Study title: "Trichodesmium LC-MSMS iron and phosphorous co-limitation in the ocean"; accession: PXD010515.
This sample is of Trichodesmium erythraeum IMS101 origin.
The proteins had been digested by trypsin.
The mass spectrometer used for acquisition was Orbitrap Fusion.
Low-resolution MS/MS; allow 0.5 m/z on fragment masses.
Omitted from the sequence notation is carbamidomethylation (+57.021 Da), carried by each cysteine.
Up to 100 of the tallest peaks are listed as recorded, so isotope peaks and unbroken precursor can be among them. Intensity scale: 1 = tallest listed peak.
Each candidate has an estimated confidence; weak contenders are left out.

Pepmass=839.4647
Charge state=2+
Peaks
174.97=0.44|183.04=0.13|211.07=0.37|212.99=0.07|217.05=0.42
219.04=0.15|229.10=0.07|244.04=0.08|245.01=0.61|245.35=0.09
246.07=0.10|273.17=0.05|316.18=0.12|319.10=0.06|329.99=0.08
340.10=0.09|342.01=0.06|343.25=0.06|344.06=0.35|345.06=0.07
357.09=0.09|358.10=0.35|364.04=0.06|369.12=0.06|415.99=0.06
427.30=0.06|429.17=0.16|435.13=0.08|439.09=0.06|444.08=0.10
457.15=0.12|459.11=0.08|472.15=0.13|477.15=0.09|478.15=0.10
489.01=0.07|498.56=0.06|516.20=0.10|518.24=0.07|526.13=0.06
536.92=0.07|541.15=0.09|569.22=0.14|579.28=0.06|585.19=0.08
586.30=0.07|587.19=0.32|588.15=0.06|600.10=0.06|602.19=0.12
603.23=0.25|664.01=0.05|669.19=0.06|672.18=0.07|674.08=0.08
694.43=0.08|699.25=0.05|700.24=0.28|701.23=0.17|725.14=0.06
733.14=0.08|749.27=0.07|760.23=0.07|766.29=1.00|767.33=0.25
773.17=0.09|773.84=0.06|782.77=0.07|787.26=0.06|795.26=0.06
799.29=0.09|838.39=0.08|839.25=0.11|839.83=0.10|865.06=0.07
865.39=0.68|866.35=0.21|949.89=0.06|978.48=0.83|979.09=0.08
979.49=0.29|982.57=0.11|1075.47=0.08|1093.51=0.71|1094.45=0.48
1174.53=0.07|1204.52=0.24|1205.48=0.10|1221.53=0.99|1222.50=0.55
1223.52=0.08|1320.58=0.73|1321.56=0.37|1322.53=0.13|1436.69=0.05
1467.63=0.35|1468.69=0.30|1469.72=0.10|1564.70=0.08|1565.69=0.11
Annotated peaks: y1 (174.97), a2 (183.04), b2 (211.07), b3-H2O (340.10), b3 (358.10), a4 (429.17), b4-H2O (439.09), b4 (457.15), y4 (516.20), b5 (585.19), y10-H2O²⁺ (602.19), y5 (603.23), a6 (672.18), b6 (700.24), y6-NH3 (749.27), y6 (766.29), y6 isotope (767.33), y13-H2O²⁺ (773.84), y13²⁺ (782.77), b7-H2O (795.26), y7 (865.39), y7 isotope (866.35), y8 (978.48), y9 (1093.51), y9 isotope (1094.45), y10-NH3 (1204.52), y10-NH3 isotope (1205.48), y10 (1221.53), y10 isotope (1222.50), y11 (1320.58), y11 isotope (1321.56), y12 (1467.63), y12 isotope (1468.69), y13 (1564.70)
Best hit: IPFVQDLVYSLIDR, secure, 99%
Modifications: none
Theoretical neutral mass: 1676.9138 Da
Share of listed intensity explained: 61%
Bonds covered: 11 of 13
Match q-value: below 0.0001
Protein: Chaperone protein DnaK (dnaK, Q10XJ2)
Species: Trichodesmium erythraeum
Residues the ladder does not order: L11-D13